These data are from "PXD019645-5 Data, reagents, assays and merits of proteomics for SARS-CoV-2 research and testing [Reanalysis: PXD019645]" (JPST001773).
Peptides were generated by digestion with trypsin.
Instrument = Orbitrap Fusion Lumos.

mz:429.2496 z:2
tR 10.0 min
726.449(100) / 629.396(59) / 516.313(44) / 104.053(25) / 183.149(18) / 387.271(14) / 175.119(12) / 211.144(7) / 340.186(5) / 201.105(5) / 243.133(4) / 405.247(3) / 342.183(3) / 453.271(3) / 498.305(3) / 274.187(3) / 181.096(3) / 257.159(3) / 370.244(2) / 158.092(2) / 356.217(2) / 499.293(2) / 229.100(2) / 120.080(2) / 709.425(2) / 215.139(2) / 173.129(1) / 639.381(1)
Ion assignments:
y6: 726.449
y5: 629.396
y4: 516.313
imm(M): 104.053
int(PL-CO): 183.149
y3: 387.271
y1: 175.119
int(PL): 211.144
int(PLE): 340.186
a2: 201.105
int(LE): 243.133
b3: 342.183
int(PLEL): 453.271
y4-H2O: 498.305
y2: 274.187
y2-NH3: 257.159
y3-NH3: 370.244
y1-NH3: 158.092
int(LEL): 356.217
b2: 229.100
y6-NH3: 709.425
int(LE-CO): 215.139
Interpretation: MPLELVR
Match confidence: 99%
Not ruled out: none found
Mass error: +0.7 ppm; Intensity explained: 96%; Backbone bonds with an ion: 6 of 6; Observed mass: 856.485 Da; Residues whose order the peaks leave open: none